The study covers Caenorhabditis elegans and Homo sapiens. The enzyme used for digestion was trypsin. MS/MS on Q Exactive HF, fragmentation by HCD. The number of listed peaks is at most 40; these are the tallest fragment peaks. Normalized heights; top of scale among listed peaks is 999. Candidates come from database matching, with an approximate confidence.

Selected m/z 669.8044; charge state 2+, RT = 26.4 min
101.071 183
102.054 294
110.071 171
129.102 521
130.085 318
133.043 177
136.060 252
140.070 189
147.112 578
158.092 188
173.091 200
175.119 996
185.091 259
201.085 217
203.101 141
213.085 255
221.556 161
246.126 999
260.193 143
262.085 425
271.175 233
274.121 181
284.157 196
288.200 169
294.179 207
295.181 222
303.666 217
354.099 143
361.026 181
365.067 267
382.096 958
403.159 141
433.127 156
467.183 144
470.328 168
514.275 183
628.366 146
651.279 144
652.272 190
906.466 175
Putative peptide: C(+57.02)LEQM(+15.99)SQEGLK
P(correct): 90%
Intensity explained: 32% | Bonds covered: 4 of 10 | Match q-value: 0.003 | Taxon: Homo sapiens | Residues the ladder does not order: C1-L2, Q4-G9
Matched peaks:
- y1 +K, 147.112
- y2 +L, 260.193
- b2 +C(+57.02)L, 274.121
- b3 +E, 403.159
- y1-H2O, 129.102
- y1-NH3, 130.085
- a1, 133.043
- a2, 246.126
- Q immonium, 101.071
- E immonium, 102.054